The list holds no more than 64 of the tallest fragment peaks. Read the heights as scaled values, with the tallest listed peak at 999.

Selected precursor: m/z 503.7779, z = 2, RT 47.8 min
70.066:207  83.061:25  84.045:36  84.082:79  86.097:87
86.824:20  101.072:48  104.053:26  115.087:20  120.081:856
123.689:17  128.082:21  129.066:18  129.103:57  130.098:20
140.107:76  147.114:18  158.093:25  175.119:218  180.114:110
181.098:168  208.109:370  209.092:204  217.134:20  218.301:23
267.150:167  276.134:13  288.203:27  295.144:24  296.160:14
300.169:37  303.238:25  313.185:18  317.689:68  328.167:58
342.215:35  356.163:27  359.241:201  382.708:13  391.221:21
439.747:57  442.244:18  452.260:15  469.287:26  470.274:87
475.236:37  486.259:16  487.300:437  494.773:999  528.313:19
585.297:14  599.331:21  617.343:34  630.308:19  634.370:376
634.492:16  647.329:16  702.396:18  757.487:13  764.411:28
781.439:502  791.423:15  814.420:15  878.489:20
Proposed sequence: QPFFQK[+56.0262]R (90%)
Formula: C48H71N13O11; Monoisotopic mass: 1005.5396 Da; Share of listed intensity explained: 81%; Backbone bonds with an ion: 6 of 6; Neutral mass: 1005.541 Da
Annotation: 70.066: imm P, 84.045: imm Q-17, 101.072: a1, 120.081: imm F, 158.093: y1-17, 175.119: y1, 208.109: b2-18, 209.092: b2-17, 267.150: int FF-28, 276.134: int FQ, 295.144: int FF, 313.185: int QK[+56.0262], 317.689: y4(2+), 342.215: y2-17, 356.163: b3-17, 359.241: y2, 382.708: y5-17(2+), 391.221: y5(2+), 439.747: y6(2+), 469.287: y3-18, 470.274: y3-17, 487.300: y3, 494.773: parent-18(2+), 617.343: y4-17, 630.308: b5-18, 634.370: y4, 764.411: y5-17, 781.439: y5, 814.420: b6-18, 878.489: y6

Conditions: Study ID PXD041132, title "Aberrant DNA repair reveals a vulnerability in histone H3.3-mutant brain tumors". The analysed material came from Homo sapiens. Recorded for this sample: strain: U2OS; material: cells (histone gel bands from total extract). The proteins had been digested by trypsin. Fragmentation by HCD; spectra measured on Q Exactive HF.